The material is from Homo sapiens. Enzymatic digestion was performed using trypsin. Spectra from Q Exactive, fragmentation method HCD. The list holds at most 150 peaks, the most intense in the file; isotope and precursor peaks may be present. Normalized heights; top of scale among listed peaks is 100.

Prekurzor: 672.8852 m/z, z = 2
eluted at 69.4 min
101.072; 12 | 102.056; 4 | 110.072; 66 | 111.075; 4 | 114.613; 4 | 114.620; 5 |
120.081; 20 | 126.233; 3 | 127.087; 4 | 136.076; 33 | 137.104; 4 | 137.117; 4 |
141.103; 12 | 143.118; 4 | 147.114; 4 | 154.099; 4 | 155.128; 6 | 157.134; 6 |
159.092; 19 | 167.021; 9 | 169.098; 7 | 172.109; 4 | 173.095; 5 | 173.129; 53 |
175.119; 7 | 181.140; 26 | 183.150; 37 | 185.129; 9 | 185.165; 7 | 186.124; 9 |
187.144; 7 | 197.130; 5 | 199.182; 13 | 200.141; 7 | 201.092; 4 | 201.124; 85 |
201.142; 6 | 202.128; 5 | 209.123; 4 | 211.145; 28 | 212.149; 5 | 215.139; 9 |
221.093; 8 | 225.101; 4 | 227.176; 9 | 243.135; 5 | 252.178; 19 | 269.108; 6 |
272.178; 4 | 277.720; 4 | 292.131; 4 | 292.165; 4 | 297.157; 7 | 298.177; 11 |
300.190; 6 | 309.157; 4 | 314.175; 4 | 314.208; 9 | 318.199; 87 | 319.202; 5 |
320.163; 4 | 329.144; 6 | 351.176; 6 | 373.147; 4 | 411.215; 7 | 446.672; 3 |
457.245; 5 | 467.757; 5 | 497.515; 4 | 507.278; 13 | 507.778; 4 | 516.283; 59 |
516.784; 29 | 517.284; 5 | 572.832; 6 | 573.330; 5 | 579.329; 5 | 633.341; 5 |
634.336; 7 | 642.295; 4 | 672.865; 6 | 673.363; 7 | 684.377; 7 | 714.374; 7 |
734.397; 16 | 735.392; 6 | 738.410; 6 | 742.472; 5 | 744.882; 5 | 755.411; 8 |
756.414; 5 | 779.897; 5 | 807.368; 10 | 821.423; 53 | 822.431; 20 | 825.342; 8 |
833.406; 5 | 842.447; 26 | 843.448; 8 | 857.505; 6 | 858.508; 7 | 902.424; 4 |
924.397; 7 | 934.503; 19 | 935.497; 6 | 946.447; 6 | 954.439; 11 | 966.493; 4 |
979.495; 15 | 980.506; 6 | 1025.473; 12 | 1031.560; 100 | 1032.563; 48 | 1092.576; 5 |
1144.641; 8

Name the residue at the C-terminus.
R, arginine.

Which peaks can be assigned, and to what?
181.14 y1 +R[+6.0201], 318.20 y2 +H, 633.34 y5 +SLD, 734.40 y6 +T, 821.42 y7 +S, 411.22 y7^2+, 934.50 y8 +L, 467.76 y8^2+, 1031.56 y9 +P, 516.28 y9^2+, 1144.64 y10 +L, 201.12 b2 +SL, 314.21 b3 +L, 300.19 y2-H2O, 507.28 y9-H2O^2+, 173.13 a2, 183.15 LP-CO internal, 199.18 LL-CO internal, 211.15 LP internal, 227.18 LL internal, 298.18 PLS internal, 110.07 imm(H), 111.08 imm(H) isotope, 202.13 b2 isotope, 212.15 LP internal isotope, 319.20 y2 isotope, 507.78 y9-H2O^2+ isotope, 516.78 y9^2+ isotope, 517.28 y9^2+ 2nd isotope, 822.43 y7 isotope, 1032.56 y9 isotope

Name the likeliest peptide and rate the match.
SLLPLSTSLDHR[+6.0201] [confident]

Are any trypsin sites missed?
Count: 0.

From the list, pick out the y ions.
y1, y2, y5, y6, y7, y8, y9 and y10.

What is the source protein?
Gem-associated protein 5 (GEMIN5, Q8TEQ6), residues 847 to 858.

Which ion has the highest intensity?
That's y9 at m/z 1031.560, in other words the last 9 residues (PLSTSLDHR), charge 1+.